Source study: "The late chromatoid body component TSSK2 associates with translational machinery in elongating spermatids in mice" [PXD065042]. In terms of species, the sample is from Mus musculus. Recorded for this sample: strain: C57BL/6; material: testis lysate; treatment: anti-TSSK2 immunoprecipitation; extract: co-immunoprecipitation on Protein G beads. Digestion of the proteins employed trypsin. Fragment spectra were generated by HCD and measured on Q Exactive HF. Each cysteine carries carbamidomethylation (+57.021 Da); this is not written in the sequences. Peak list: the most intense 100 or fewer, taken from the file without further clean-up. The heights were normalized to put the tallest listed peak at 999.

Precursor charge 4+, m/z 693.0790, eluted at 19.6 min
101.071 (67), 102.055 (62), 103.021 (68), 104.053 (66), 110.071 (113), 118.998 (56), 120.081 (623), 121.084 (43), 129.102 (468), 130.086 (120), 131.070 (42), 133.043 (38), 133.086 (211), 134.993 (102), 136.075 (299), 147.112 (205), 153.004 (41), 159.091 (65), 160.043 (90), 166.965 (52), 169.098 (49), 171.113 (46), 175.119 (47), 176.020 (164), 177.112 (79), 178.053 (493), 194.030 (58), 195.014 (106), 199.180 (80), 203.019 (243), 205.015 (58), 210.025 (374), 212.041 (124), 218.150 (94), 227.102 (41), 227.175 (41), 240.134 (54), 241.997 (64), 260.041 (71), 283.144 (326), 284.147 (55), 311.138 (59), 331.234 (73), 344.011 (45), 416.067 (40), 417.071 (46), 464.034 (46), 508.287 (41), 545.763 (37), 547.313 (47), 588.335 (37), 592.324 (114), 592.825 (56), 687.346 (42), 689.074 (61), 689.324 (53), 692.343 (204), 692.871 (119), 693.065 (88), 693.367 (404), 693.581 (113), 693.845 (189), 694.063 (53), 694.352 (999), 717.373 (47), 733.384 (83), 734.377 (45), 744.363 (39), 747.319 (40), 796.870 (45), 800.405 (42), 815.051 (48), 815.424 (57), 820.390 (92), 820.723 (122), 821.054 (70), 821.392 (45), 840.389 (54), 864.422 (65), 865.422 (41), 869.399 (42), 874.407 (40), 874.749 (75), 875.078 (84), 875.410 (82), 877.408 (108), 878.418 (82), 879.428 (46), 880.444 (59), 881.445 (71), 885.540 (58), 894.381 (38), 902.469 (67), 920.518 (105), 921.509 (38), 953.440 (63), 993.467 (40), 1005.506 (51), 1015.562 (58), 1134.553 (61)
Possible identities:
#1 FYNNHAFKEQEQVEKCEQELAK [almost certain]
Modified residues: only the fixed ones
Elemental formula: C121H181N33O40S
Theoretical neutral mass: 2768.2864 Da
Error: +0.2 ppm
Matched intensity: 36%
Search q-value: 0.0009
Protein's organism: Mus musculus
Precursor neutral mass: 2768.287 Da
Order taken from the database: H5-A6, E9-V13, Q18-E19
Annotated peaks: y1 = 147.112, y2 = 218.150, y3 = 331.234, y5 = 588.335, y6 = 717.373, y7 = 877.408, y8 = 1005.506, y9 = 1134.553, y14²⁺ = 874.407, y18³⁺ = 744.363, y20³⁺ = 820.390, y21³⁺ = 874.749, b2 = 311.138, b6 = 747.319, b7 = 894.381, y1-H2O = 129.102, y1-NH3 = 130.086, a2 = 283.144, immonium Q = 101.071, immonium E = 102.055, immonium H = 110.071, immonium F = 120.081, immonium C(cam) = 133.043, immonium Y = 136.075, immonium F 13C = 121.084, a2 13C = 284.147, y20³⁺ 13C = 820.723, y20³⁺ 13C2 = 821.054, y20³⁺ 13C3 = 821.392, y21³⁺ 13C = 875.078, y21³⁺ 13C2 = 875.410, y7 13C = 878.418, y7 13C2 = 879.428